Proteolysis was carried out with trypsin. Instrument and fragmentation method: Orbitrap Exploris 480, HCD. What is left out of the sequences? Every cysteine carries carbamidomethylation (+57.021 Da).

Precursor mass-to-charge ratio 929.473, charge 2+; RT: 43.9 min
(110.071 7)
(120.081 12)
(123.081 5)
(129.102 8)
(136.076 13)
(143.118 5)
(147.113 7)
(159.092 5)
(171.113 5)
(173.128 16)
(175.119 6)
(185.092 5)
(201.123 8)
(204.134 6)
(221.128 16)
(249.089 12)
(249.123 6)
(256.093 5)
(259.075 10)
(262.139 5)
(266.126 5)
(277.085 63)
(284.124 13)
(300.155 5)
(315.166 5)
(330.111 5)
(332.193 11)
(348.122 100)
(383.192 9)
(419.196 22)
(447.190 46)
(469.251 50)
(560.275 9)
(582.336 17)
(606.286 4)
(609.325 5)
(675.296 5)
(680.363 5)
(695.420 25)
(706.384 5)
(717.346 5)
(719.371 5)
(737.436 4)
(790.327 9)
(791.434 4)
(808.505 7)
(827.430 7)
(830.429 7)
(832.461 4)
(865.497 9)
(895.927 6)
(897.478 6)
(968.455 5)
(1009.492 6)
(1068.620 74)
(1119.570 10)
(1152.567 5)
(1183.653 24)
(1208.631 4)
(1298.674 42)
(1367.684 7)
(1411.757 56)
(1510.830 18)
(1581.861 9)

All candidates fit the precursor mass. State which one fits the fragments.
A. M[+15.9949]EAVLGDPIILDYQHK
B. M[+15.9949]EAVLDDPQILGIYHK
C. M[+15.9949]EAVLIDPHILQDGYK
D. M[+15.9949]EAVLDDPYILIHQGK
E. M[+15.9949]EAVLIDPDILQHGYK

D. The b and y ions that match come to 11 for A, 15 for B, 11 for C, 21 for D and 11 for E.

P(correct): 0.99
What each peak is: Imm-H (110.071) | y1-H2O (129.102) | Imm-Y (136.076) | internal-AV-CO (143.118) | y1 (147.113) | internal-AV (171.113) | y2 (204.134) | a2 (249.089) | b2-H2O (259.075) | internal-HQ (266.126) | b2 (277.085) | b3-CH4SO (284.124) | internal-EAV (300.155) | y3-NH3 (315.166) | b3-H2O (330.111) | y3 (332.193) | b3 (348.122) | b4-CH4SO (383.192) | a4 (419.196) | b4 (447.190) | y4 (469.251) | b5 (560.275) | y5 (582.336) | b6 (675.296) | y6 (695.420) | y12^2+ (706.384) | internal-PYILIH (737.436) | b7 (790.327) | y14^2+ (791.434) | y7 (808.505) | parent-CH4SO^2+ (897.478) | y9 (1068.620) | y10 (1183.653) | y11 (1298.674) | y12 (1411.757) | y13 (1510.830) | y14 (1581.861)